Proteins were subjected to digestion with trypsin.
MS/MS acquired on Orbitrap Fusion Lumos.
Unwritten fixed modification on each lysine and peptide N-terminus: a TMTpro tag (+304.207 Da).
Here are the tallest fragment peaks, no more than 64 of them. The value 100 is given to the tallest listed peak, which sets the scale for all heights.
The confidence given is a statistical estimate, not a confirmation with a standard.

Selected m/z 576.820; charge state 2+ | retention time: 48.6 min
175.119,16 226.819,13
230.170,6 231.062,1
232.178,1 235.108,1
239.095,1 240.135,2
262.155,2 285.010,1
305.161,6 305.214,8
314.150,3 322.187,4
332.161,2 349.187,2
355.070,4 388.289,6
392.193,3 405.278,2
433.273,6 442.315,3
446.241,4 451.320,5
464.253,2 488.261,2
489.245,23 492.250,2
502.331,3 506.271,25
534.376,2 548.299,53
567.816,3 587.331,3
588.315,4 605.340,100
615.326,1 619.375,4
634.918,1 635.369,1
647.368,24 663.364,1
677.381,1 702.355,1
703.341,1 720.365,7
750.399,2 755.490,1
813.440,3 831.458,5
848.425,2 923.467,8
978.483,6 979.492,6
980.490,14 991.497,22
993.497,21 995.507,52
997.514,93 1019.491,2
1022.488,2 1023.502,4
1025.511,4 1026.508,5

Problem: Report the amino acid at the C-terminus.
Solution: R (arginine).

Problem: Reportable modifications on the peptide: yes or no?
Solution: No reportable modification.

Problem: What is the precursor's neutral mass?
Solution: Computed: 1151.625 Da. Method: (m/z − 1.00728) × 2.

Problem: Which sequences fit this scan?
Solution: QDVPSFR
How sure: 98%

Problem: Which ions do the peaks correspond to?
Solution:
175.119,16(y1) 226.819,13(?)
230.170,6(?) 231.062,1(?)
232.178,1(?) 235.108,1(internal SF)
239.095,1(?) 240.135,2(?)
262.155,2(?) 285.010,1(?)
305.161,6(y2-NH3) 305.214,8(cleaved tag)
314.150,3(internal PSF-H2O) 322.187,4(y2)
332.161,2(internal PSF) 349.187,2(?)
355.070,4(?) 388.289,6(?)
392.193,3(y3-NH3) 405.278,2(a1)
433.273,6(b1) 442.315,3(?)
446.241,4(?) 451.320,5(?)
464.253,2(?) 488.261,2(y4-H2O)
489.245,23(y4-NH3) 492.250,2(?)
502.331,3(?) 506.271,25(y4)
534.376,2(?) 548.299,53(b2)
567.816,3(prec-H2O 2+) 587.331,3(y5-H2O)
588.315,4(y5-NH3) 605.340,100(y5)
615.326,1(?) 619.375,4(a3)
634.918,1(?) 635.369,1(?)
647.368,24(b3) 663.364,1(?)
677.381,1(?) 702.355,1(y6-H2O)
703.341,1(y6-NH3) 720.365,7(y6)
750.399,2(?) 755.490,1(?)
813.440,3(b5-H2O) 831.458,5(b5)
848.425,2(?) 923.467,8(?)
978.483,6(?) 979.492,6(?)
980.490,14(?) 991.497,22(?)
993.497,21(?) 995.507,52(?)
997.514,93(?) 1019.491,2(?)
1022.488,2(?) 1023.502,4(?)
1025.511,4(?) 1026.508,5(?)

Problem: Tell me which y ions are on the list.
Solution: y1, y2, y4, y5 and y6.